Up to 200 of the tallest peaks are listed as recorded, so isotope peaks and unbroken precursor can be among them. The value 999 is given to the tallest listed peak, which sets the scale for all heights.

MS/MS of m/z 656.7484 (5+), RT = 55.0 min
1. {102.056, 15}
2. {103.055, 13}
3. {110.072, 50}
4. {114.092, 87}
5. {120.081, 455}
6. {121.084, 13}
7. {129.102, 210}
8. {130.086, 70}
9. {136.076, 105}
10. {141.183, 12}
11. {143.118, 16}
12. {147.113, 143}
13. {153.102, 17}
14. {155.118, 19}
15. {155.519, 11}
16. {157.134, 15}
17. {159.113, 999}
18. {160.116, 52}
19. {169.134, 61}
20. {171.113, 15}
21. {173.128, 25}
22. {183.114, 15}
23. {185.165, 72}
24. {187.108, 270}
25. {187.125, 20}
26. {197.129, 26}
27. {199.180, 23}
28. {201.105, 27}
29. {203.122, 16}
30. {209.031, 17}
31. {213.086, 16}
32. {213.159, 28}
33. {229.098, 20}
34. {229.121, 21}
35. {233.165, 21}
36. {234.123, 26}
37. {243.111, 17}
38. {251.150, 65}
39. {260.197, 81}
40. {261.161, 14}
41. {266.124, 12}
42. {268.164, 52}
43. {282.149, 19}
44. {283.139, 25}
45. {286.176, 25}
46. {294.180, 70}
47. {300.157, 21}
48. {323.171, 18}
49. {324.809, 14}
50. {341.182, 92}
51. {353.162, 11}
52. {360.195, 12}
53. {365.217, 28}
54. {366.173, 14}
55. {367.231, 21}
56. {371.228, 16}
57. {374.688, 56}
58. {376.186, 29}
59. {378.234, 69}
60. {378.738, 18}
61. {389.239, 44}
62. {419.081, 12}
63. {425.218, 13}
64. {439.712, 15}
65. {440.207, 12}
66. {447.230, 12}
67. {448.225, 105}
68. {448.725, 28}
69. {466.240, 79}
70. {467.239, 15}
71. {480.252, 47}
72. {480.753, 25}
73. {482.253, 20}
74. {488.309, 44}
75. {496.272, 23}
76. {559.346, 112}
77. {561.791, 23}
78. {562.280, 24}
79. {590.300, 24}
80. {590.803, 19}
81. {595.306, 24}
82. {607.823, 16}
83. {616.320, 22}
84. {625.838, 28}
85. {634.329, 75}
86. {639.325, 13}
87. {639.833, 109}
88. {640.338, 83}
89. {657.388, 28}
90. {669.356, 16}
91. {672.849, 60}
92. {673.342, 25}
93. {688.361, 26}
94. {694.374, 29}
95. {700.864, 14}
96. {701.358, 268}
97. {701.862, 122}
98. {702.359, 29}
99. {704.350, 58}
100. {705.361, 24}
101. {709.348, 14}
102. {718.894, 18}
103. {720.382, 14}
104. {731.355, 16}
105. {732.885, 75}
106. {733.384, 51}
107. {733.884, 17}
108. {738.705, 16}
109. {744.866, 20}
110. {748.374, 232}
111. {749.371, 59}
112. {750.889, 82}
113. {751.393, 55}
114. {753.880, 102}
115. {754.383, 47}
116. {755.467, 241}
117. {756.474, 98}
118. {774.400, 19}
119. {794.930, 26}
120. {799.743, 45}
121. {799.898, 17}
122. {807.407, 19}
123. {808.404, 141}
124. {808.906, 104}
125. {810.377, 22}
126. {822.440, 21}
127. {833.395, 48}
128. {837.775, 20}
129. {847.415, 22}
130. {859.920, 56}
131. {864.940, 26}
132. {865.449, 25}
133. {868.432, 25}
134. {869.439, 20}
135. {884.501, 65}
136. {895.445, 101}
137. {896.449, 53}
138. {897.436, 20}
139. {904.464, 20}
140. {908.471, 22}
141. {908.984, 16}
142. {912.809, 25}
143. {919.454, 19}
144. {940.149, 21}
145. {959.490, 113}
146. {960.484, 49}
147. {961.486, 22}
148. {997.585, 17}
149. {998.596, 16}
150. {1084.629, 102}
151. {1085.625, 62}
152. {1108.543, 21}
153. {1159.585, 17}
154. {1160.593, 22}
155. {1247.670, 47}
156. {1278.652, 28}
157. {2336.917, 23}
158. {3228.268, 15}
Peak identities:
  147.113 y1
  260.197 y2
  389.239 y3
  488.309 y4
  559.346 y5
  755.467 y7
  378.234 y7++
  884.501 y8
  997.585 y9
  1084.629 y10
  1247.670 y11
  908.471 y16++
  799.743 y22+++
  187.108 b2
  286.176 b3
  732.885 b14++
  895.445 b17++
  129.102 y1-H2O
  130.086 y1-NH3
  371.228 y3-H2O
  268.164 b3-H2O
  159.113 a2
  143.118 int LG-CO
  169.134 int VP-CO
  171.113 int LG
  185.165 int VL-CO
  197.129 int VP
  201.105 int PM-CO
  213.086 int PD
  213.159 int VL
  229.098 int PM
  251.150 int HL
  300.157 int AVE
  341.182 int PDK
  360.195 int VLM(+15.99)
  367.231 int PVAV
  425.218 int VPMP
  447.230 int VLM(+15.99)S
  102.056 immonium E
  110.072 immonium H
  136.076 immonium Y
  160.116 a2 isotope
  378.738 y7++ isotope
  733.384 b14++ isotope
  733.884 b14++ 2nd isotope
  756.474 y7 isotope
  998.596 y9 isotope
  1085.625 y10 isotope
Proposed peptide: SVVLM(+15.99)SHLGRPDGVPMPDKYSLEPVAVELK (prob. 98%)
Elemental formula: C146H239N37O44S2; Calculated monoisotopic mass: 3278.7043 Da; Error: +0.4 ppm; Backbone bonds with an ion: 15 of 29; From protein: Phosphoglycerate kinase 1 (PGK1, P00558); Position in protein: 57-86; Taxon: Homo sapiens

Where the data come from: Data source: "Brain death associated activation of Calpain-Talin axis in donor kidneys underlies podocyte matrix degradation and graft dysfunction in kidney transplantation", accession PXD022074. The sample originates from Homo sapiens. The sample: run type: fraction series; material: kidney cortex biopsy, pooled; fraction: gel slice 15. Peptides were generated by digestion with trypsin. Measured on Q Exactive HF.